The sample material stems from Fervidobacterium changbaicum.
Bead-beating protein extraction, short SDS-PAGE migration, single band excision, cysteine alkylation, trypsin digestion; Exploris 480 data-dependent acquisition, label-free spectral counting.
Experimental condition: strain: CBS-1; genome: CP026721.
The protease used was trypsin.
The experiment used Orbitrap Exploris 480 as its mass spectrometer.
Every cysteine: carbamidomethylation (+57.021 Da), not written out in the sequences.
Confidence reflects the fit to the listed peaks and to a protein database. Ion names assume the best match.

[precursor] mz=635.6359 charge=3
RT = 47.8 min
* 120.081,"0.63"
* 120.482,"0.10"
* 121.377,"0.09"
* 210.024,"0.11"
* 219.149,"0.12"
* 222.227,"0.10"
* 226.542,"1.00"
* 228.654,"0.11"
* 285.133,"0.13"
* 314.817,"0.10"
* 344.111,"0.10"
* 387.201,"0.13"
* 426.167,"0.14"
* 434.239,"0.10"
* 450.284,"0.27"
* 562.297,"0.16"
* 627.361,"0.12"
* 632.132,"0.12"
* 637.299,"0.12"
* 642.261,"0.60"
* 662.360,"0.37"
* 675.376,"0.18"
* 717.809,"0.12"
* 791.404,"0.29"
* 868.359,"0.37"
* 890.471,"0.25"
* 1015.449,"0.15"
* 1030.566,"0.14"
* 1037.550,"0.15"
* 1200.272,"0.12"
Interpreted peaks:
| m/z | ion |
|---|---|
| 120.081 | imm. F |
| 285.133 | b2+ |
| 387.201 | y6-H2O++ |
| 426.167 | b7-NH3++ |
| 450.284 | y3+ |
| 642.261 | b5+ |
| 662.360 | y5+ |
| 791.404 | y6+ |
| 868.359 | b7+ |
| 890.471 | y7+ |
| 1037.550 | y8+ |
Peptide matches: {"HFQDNPEFVEPDFRK": "confident"}
Mods: none | Molecular formula: C87H121N23O26 | Calculated mass: 1903.8853 Da | Error: +0.3 ppm | Explained intensity: 51%